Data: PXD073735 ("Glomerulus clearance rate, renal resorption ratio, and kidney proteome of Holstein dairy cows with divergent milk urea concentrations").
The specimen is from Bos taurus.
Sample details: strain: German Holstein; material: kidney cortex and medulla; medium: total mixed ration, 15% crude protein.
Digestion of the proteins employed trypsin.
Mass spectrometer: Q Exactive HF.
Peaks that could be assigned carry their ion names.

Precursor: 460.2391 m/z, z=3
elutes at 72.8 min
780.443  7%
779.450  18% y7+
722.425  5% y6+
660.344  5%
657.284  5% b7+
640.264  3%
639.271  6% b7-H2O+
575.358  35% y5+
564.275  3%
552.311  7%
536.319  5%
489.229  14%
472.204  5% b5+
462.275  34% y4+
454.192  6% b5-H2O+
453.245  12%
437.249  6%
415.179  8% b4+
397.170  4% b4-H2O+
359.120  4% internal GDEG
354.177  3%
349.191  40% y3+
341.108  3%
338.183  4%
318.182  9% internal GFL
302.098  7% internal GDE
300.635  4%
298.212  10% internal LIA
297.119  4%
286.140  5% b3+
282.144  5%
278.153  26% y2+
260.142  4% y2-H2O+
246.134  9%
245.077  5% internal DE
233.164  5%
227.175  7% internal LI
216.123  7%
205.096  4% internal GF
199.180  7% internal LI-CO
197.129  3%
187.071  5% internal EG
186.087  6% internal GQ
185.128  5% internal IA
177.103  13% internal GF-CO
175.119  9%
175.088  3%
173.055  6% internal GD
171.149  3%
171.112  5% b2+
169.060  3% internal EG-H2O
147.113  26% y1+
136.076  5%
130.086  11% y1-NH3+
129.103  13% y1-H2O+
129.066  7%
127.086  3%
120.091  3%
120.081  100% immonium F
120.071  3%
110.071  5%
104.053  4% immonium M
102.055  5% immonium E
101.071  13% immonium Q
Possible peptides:
* IGDEGQGFLIAMK (near certain, 99%)
Monoisotopic mass: 1377.6962 Da | Backbone bonds with an ion: 11 of 12 | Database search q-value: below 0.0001 | Protein's organism: Bos taurus | Residues whose order the peaks leave open: I1-G2